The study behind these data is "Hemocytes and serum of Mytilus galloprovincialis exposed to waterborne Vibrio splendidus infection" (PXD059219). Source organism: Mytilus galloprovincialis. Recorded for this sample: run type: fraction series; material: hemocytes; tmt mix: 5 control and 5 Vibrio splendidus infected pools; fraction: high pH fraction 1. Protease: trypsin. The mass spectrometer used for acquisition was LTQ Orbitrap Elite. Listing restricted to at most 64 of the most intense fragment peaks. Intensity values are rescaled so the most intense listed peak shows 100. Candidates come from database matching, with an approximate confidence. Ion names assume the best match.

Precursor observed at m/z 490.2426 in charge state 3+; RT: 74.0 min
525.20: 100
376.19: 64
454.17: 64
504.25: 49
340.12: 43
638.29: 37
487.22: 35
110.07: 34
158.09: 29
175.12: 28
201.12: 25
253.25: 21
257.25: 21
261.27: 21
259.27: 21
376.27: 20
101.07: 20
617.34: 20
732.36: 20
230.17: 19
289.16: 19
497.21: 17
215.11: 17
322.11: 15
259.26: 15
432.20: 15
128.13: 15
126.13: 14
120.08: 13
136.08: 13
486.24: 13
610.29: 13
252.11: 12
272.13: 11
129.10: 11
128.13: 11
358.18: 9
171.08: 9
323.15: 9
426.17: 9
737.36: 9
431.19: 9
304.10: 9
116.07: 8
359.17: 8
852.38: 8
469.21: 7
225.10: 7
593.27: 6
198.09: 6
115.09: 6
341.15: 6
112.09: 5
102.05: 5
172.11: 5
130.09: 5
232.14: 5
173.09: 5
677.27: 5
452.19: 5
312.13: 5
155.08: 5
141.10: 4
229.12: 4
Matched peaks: 101.07 (imm Q), 110.07 (imm H), 112.09 (imm R-17), 158.09 (y(1)-17), 175.12 (y(1)), 201.12 (int DI-28), 215.11 (y(2)-17), 225.10 (int SH), 229.12 (int DI), 232.14 (y(2)), 252.11 (int HN), 272.13 (y(3)-17), 289.16 (y(3)), 312.13 (a(3)), 322.11 (b(3)-18), 323.15 (int HNA), 340.12 (b(3)), 358.18 (y(4)-18), 359.17 (y(4)-17), 376.19 (y(4)), 426.17 (a(4)), 454.17 (b(4)), 486.24 (y(5)-18), 487.22 (y(5)-17), 497.21 (a(5)), 504.25 (y(5)), 525.20 (b(5)), 610.29 (b(12)-18^2), 617.34 (y(6)), 638.29 (b(6)), 732.36 (y(7)), 737.36 (b(7)), 852.38 (b(8))
Likeliest peptide: DSHNALVDIQSGGR
Confidence: secure
Calculated mass: 1467.7066 Da; Precursor error: -0.4 ppm; Explained intensity: 69%; Backbone bonds with an ion: 11 of 13; Stretches of unproven order: D1-H3